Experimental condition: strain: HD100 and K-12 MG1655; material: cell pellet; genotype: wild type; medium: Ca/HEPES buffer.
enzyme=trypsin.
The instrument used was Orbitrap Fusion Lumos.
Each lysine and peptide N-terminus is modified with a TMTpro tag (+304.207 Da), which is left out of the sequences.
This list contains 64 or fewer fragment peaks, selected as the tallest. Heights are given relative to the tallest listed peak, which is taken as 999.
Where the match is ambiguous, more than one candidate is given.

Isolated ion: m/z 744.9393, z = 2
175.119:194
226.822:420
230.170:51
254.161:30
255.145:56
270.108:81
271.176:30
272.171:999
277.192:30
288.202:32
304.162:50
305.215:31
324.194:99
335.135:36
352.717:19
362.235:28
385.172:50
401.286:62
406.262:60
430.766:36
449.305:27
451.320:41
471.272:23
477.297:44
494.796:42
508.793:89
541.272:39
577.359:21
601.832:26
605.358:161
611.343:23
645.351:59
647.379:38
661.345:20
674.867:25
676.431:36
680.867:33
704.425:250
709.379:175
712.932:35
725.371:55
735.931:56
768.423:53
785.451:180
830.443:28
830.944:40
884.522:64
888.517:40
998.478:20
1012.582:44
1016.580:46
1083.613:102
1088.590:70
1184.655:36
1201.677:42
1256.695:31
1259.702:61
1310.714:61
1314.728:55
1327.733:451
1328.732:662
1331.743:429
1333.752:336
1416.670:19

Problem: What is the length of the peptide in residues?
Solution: 11 amino acid residues.

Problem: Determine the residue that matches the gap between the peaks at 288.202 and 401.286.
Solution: It works out to 113.084, which fits leucine or isoleucine (L/I) (residue mass 113.084).

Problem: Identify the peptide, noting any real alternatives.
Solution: TAQVPSAELIR, 99%

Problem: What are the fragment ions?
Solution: 175.119 [y1], 271.176 [y2-NH3], 288.202 [y2], 305.215 [tag ion], 385.172 [int PSAE], 401.286 [y3], 406.262 [b1], 449.305 [a2], 477.297 [b2], 577.359 [a3], 605.358 [b3], 611.343 [int PSAELI], 676.431 [a4], 704.425 [b4], 735.931 [precursor-H2O++], 768.423 [y7-NH3], 785.451 [y7], 884.522 [y8], 888.517 [b6], 1012.582 [y9], 1083.613 [y10], 1088.590 [b8], 1184.655 [b9-NH3], 1201.677 [b9]

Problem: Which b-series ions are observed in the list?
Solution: b1, b2, b3, b4, b6, b8 and b9.

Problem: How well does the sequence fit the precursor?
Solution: m/z (calc) = 744.9389; error = +0.5 ppm.

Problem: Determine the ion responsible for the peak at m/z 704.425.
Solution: The signal at m/z 704.425 is annotated b4: the first 4 residues (TAQV), charge 1+.

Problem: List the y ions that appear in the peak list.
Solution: y1, y2, y3, y7, y8, y9 and y10.